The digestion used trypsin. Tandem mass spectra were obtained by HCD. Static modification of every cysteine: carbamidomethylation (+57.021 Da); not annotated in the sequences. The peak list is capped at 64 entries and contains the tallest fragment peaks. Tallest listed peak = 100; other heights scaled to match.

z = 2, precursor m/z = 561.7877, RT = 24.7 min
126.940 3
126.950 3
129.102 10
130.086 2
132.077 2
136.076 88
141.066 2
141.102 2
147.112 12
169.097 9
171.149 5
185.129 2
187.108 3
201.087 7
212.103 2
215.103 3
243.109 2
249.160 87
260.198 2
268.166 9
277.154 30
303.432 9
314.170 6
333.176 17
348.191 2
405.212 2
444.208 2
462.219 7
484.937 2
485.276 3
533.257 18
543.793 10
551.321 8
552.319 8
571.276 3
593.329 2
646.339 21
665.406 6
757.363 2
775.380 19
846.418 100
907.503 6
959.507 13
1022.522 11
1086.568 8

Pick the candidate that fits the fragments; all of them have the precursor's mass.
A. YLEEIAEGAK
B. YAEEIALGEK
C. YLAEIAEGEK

Chosen: C (YLAEIAEGEK). Totals of matched b and y ions: 4 for A, 3 for B and 10 for C.

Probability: 0.99
Fragment annotation: 129.102 -> y1-H2O, 130.086 -> y1-NH3, 136.076 -> Y immonium, 147.112 -> y1, 185.129 -> int. LA, 201.087 -> int. AE, 249.160 -> a2, 277.154 -> b2, 314.170 -> int. LAE, 333.176 -> y3, 348.191 -> b3, 444.208 -> y4-H2O, 462.219 -> y4, 533.257 -> y5, 646.339 -> y6, 775.380 -> y7, 846.418 -> y8, 959.507 -> y9